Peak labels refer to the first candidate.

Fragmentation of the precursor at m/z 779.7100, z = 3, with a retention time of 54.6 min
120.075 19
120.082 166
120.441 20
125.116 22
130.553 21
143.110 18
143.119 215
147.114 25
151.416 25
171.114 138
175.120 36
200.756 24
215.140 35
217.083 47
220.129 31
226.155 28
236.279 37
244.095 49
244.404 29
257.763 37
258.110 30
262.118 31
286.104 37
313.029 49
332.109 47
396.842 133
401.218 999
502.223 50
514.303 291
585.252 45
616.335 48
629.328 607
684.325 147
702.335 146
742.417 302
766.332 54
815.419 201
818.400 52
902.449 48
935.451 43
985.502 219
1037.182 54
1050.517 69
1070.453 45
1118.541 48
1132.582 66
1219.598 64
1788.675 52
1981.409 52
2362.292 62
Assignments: 175.120 y1 | 401.218 y3 | 514.303 y4 | 629.328 y5 | 742.417 y6 | 985.502 y8 | 1132.582 y9 | 1219.598 y10 | 818.400 y14++ | 171.114 b2 | 502.223 b5 | 702.335 b7 | 815.419 b8 | 902.449 b9 | 1118.541 b11 | 684.325 b7-H2O | 143.119 a2 | 217.083 internal SE | 244.095 internal DQ | 332.109 internal SED | 120.082 Imm-F
Best match: AVSEDSILSSESFDQLDLPER
P(correct): 0.99
Next best: none close
Modifications: none
Chemical formula: C99H157N25O40
Monoisotopic mass: 2336.1020 Da
Mass error: +2.7 ppm
Cleavages seen: 13 of 20
Protein match: NUAK family SNF1-like kinase 2 (NUAK2, Q9H093)
Residues: 542-562
Organism: Homo sapiens
Neutral mass: 2336.108 Da
Order not fixed by the main ion series: A1-V2, S3-D5, S6-I7, S10-E11, D14-Q15, P19-E20

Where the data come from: Sample source (organism): Homo sapiens. The method of fragmentation was HCD.